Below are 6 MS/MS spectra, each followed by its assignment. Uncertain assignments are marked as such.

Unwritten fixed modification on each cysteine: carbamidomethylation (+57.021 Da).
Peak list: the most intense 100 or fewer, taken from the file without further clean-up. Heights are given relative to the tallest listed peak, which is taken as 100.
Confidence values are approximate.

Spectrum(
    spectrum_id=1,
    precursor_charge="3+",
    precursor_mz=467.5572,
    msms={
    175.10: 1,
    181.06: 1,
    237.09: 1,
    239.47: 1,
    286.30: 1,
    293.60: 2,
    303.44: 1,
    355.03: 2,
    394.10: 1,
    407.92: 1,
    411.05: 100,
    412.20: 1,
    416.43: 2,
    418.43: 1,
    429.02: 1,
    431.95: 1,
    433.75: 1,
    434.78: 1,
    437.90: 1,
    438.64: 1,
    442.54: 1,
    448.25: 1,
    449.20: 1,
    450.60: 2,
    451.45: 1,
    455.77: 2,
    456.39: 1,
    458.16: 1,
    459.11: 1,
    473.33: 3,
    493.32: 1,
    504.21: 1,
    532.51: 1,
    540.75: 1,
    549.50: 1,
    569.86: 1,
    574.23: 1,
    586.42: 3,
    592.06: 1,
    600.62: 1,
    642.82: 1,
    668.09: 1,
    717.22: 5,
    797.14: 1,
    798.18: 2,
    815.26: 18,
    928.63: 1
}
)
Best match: S[+79.9663]LSADNFIGIQR [0.55]; or SLS[+79.9663]ADNFIGIQR [0.45]
The site of the modification is ambiguous.
Fragment assignments (best match): 411.05 [a4]; 473.33 [y4]; 586.42 [y5]; 717.22 [b7-H3PO4]; 815.26 [b7]

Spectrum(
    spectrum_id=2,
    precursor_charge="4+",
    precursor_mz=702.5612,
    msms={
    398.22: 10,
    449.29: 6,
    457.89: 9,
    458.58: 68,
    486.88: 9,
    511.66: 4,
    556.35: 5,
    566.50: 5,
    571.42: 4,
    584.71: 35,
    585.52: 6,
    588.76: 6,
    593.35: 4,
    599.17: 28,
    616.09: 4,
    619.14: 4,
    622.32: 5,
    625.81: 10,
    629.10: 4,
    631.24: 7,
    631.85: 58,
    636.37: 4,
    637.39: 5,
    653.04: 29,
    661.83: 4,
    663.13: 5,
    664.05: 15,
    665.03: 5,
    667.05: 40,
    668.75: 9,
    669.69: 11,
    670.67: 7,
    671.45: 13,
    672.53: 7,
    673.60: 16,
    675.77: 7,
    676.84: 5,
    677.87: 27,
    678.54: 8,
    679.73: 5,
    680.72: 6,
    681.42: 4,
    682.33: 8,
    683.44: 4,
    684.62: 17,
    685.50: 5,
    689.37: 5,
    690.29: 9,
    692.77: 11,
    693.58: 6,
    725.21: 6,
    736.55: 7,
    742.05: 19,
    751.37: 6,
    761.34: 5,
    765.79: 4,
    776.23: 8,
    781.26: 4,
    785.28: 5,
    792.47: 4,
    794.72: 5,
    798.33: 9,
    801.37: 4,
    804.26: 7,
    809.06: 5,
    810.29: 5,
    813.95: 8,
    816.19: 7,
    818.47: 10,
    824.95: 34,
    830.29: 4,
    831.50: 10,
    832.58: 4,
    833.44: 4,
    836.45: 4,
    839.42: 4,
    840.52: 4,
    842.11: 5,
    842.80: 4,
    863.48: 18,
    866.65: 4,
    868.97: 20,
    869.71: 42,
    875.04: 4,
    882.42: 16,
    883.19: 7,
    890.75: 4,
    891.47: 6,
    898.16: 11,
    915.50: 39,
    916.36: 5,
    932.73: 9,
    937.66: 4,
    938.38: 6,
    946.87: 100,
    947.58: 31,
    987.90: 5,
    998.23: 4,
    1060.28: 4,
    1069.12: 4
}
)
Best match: NKDGKDQGEPVS[+79.9663]PSEDEPFSWPGPK [0.90]; or NKDGKDQGEPVSPS[+79.9663]EDEPFSWPGPK [0.10]
The site of the modification is ambiguous.
Fragment assignments (best match): 398.22 [y4]; 458.58 [y8++]; 486.88 [b9++]; 584.71 [b11++ or y5]; 631.85 [b17+++]; 668.75 [b12++]; 671.45 [y6]; 672.53 [y6 13C]; 776.23 [b15-H3PO4++]; 818.47 [y7]; 824.95 [b15++]; 833.44 [b16-H3PO4++]; 869.71 [y15++ or y16-H3PO4++]; 882.42 [b16++]; 898.16 [b17-H3PO4++]; 915.50 [y8]; 916.36 [y8 13C]; 946.87 [b17++]

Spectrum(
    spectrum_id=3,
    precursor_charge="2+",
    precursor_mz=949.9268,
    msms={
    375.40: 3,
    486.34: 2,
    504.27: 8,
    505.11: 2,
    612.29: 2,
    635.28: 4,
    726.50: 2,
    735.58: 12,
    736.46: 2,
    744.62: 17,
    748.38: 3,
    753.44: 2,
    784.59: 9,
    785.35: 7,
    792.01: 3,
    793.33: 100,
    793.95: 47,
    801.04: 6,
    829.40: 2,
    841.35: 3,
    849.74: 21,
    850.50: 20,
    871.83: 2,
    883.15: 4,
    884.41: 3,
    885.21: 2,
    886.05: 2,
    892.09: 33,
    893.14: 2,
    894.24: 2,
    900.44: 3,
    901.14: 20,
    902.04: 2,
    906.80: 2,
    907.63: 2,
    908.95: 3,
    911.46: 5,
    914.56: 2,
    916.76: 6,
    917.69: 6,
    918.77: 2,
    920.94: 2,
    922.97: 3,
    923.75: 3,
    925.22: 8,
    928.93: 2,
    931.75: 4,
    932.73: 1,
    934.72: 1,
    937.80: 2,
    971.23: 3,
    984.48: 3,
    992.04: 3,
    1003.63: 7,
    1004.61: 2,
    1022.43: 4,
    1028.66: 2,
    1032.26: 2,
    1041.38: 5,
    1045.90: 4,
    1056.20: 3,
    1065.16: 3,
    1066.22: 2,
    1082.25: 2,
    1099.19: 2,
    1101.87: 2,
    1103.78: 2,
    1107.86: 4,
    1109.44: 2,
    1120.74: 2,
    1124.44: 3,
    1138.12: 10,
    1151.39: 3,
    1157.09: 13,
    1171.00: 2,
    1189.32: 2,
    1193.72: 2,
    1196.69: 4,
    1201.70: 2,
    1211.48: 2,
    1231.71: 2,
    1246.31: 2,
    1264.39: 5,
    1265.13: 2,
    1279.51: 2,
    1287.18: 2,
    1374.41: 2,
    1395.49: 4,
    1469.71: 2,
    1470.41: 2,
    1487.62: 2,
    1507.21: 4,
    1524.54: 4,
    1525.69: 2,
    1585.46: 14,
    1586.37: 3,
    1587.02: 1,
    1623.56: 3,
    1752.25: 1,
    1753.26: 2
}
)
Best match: SLLPNSS[+79.9663]QDELMEVEK [0.90]; or SLLPNS[+79.9663]SQDELMEVEK [0.05]
The site of the modification is ambiguous.
Fragment assignments (best match): 504.27 [y4]; 505.11 [y4 13C]; 635.28 [y5]; 735.58 [y12-H2O++]; 744.62 [y12++ or y13-H3PO4++]; 748.38 [y6]; 784.59 [y13-H2O++]; 793.33 [y13++]; 849.74 [y14++]; 901.14 [parent-H3PO4++]; 1022.43 [b9]; 1151.39 [b10]; 1264.39 [b11]; 1374.41 [y11]; 1395.49 [b12]; 1487.62 [y13-H3PO4]; 1524.54 [b13]; 1525.69 [b14-H3PO4]; 1585.46 [y13]; 1586.37 [y13 13C]; 1623.56 [b14]

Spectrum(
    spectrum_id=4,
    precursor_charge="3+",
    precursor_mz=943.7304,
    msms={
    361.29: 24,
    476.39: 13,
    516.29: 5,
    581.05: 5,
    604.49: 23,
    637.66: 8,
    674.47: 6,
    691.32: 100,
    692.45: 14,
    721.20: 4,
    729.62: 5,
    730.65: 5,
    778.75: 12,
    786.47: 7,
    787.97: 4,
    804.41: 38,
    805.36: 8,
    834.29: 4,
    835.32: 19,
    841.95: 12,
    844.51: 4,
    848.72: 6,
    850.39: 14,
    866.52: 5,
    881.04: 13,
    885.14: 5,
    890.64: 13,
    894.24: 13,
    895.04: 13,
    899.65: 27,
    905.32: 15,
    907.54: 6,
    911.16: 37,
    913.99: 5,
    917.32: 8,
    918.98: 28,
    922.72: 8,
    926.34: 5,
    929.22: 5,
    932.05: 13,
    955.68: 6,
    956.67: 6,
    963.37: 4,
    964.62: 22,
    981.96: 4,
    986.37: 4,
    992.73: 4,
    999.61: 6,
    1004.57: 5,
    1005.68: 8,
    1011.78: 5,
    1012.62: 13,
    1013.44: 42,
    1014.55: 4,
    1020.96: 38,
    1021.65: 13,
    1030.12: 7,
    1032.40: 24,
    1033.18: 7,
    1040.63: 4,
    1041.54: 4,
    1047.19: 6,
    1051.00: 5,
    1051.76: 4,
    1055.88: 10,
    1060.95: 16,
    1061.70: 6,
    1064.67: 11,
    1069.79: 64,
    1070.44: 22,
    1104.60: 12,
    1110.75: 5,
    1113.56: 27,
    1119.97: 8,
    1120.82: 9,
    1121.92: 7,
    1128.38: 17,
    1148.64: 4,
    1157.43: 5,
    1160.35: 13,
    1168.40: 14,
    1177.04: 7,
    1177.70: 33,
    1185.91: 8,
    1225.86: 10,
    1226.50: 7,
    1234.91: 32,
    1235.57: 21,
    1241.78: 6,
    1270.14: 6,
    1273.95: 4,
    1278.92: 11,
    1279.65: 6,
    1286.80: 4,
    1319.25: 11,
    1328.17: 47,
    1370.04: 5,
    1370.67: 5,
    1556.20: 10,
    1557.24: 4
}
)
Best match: KEEENVDS[+79.9663]DDEGELQDLLSQDWR [0.99]
Fragment assignments: 361.29 [y2]; 476.39 [y3]; 516.29 [b4]; 604.49 [y4]; 637.66 [y10++]; 691.32 [y5]; 692.45 [y5 13C]; 778.75 [b13++]; 804.41 [y6]; 805.36 [y6 13C]; 835.32 [b14++]; 844.51 [b7]; 850.39 [b15-H3PO4++]; 899.65 [b15++]; 911.16 [parent-H3PO4+++]; 917.32 [y7]; 964.62 [b17-H3PO4++]; 1013.44 [b17++]; 1020.96 [b18-H3PO4++]; 1032.40 [y8]; 1051.00 [y17++]; 1060.95 [b18-H2O++]; 1064.67 [b19-H3PO4++]; 1069.79 [b18++]; 1104.60 [b19-H2O++]; 1113.56 [b19++]; 1128.38 [b20-H3PO4++]; 1157.43 [y19++]; 1160.35 [y9]; 1168.40 [b20-H2O++]; 1177.70 [b20++]; 1185.91 [b21-H3PO4++]; 1234.91 [b21++]; 1278.92 [b22-H3PO4++]; 1286.80 [y21++]; 1319.25 [b22-H2O++]; 1328.17 [b22++]; 1370.67 [b11]

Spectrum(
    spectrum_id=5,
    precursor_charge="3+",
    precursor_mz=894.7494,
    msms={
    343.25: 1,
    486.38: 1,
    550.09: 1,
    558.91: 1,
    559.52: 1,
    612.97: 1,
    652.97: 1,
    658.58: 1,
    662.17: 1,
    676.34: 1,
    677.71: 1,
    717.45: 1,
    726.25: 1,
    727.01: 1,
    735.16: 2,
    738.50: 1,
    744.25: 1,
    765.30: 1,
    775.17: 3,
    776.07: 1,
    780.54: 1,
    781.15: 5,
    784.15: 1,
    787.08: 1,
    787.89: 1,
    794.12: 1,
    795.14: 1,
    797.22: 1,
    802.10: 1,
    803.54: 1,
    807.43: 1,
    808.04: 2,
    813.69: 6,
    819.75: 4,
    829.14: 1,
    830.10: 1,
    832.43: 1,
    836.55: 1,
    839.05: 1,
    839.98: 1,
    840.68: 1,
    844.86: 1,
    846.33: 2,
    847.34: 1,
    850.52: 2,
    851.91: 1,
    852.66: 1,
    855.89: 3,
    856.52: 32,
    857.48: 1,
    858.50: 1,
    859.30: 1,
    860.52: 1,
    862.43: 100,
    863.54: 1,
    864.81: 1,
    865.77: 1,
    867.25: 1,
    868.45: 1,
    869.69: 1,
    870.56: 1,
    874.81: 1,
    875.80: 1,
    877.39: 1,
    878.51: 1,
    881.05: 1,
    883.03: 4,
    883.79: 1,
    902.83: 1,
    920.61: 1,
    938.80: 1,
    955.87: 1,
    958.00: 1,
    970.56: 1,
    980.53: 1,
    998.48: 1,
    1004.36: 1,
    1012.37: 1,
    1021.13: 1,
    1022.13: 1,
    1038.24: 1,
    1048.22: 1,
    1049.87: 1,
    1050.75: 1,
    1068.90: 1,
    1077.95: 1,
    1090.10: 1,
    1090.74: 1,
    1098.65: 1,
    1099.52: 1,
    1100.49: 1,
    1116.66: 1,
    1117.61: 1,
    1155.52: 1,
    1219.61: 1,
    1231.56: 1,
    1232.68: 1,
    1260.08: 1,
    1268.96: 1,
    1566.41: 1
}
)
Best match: EDQRFPRS[+79.9663]PEEDQQAFRPLEK [0.60]
Fragment assignments: 781.15 [y19-H3PO4+++]; 862.43 [parent-H3PO4+++]

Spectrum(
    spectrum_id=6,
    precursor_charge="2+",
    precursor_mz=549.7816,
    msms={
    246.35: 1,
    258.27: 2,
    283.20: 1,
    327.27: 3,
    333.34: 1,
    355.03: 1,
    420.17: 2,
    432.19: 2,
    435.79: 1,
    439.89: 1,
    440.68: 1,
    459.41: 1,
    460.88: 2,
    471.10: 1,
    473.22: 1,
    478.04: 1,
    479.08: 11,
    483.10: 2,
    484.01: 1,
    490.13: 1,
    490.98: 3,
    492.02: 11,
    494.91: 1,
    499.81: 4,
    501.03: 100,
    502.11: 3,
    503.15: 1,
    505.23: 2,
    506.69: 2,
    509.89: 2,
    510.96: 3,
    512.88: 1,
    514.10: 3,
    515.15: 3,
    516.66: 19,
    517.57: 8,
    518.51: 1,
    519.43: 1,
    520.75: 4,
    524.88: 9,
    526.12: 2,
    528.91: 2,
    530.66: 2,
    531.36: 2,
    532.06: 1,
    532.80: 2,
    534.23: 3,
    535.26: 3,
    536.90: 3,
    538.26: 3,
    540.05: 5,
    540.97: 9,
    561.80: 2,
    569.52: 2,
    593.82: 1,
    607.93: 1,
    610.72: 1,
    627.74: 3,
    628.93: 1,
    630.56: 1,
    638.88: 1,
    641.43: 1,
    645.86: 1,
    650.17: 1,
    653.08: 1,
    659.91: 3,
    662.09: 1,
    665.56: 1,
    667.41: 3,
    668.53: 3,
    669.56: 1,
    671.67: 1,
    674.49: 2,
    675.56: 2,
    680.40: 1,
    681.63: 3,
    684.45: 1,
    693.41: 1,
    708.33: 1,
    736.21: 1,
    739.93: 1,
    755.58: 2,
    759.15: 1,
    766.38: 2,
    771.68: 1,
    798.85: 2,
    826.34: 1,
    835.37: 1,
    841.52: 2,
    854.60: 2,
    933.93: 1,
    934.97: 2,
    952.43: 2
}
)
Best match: RTS[+79.9663]IEVSVK [0.95]; or RT[+79.9663]SIEVSVK [0.05]
The site of the modification is ambiguous.
Fragment assignments (best match): 327.27 [b3-H3PO4]; 432.19 [y4]; 501.03 [parent-H3PO4++]; 538.26 [b4]; 540.97 [parent-H2O++]; 667.41 [b5]; 674.49 [y6]; 766.38 [b6]

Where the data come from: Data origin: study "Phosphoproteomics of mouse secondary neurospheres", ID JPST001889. Taxon: Mus musculus. Digest: trypsin. The mass spectrometer was LTQ Orbitrap. Fragments were measured at unit resolution, so match them within 0.5 m/z.